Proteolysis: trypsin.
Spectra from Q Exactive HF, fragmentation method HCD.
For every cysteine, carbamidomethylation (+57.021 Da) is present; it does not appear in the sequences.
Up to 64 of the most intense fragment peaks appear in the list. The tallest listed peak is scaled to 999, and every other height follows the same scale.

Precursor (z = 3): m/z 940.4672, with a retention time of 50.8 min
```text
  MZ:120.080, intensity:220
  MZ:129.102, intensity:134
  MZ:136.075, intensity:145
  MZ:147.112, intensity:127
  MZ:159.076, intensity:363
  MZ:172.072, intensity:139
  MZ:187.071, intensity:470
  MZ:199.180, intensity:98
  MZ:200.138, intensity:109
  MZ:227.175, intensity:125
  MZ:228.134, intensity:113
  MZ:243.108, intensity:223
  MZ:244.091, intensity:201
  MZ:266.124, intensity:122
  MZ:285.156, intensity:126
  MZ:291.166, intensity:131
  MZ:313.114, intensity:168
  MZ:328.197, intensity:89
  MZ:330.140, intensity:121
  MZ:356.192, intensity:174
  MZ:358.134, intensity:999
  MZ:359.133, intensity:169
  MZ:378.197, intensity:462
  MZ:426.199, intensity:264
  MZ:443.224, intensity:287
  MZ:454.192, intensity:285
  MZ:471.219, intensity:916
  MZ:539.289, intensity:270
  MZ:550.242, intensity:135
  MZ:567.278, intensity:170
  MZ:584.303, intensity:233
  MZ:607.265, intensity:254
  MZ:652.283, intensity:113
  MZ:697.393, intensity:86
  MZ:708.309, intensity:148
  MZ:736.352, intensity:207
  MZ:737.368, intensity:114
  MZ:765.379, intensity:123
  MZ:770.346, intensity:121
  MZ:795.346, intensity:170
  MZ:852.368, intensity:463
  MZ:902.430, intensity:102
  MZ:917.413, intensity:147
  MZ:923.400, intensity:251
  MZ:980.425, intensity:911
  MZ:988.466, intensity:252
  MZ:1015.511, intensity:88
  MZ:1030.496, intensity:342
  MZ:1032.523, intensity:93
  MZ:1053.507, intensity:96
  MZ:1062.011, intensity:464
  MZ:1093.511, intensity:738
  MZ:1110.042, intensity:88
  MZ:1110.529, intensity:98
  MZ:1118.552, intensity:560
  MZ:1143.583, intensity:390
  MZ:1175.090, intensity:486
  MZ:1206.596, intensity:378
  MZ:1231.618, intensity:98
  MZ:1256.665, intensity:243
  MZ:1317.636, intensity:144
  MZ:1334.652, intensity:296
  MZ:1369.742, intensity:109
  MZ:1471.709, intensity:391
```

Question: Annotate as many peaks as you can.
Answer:
| m/z | ion |
|---|---|
| 120.080 | F immonium |
| 129.102 | y1-H2O |
| 147.112 | y1 |
| 159.076 | a2 |
| 172.072 | int GN |
| 187.071 | b2 |
| 199.180 | int II-CO |
| 200.138 | int NI-CO |
| 227.175 | int II |
| 228.134 | int NI |
| 243.108 | int AGN |
| 244.091 | b3 |
| 266.124 | int HQ |
| 285.156 | int GNI |
| 291.166 | y3 |
| 330.140 | a4 |
| 356.192 | int AGNI |
| 358.134 | b4 |
| 378.197 | y4 |
| 443.224 | a5 |
| 454.192 | b5-NH3 |
| 471.219 | b5 |
| 550.242 | y6 |
| 567.278 | b6-NH3 |
| 584.303 | b6 |
| 607.265 | y7 |
| 697.393 | b7 |
| 708.309 | y8 |
| 736.352 | y16^2+ |
| 795.346 | y9 |
| 852.368 | y10 |
| 923.400 | y11 |
| 980.425 | y12 |
| 988.466 | y20^2+ |
| 1062.011 | y21^2+ |
| 1093.511 | y13 |
| 1110.042 | y22-NH3^2+ |
| 1118.552 | y22^2+ |
| 1175.090 | y23^2+ |
| 1206.596 | y14 |
| 1231.618 | y24^2+ |
| 1317.636 | y15-NH3 |
| 1334.652 | y15 |
| 1471.709 | y16 |

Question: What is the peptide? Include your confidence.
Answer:
  DAGNIILFFDEIHQILGAGSTGGDSGSK (secure, 99%)

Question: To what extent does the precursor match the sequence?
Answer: The theoretical m/z is 940.4664, which gives an error of +0.9 ppm.

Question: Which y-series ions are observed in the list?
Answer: y1, y3, y4, y6, y7, y8, y9, y10, y11, y12, y13, y14, y15, y16, y20, y21, y22, y23 and y24.

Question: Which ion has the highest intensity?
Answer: For m/z 358.134, the assignment is b4: the first 4 residues (DAGN), charge 1+.

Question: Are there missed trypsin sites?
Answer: There are none.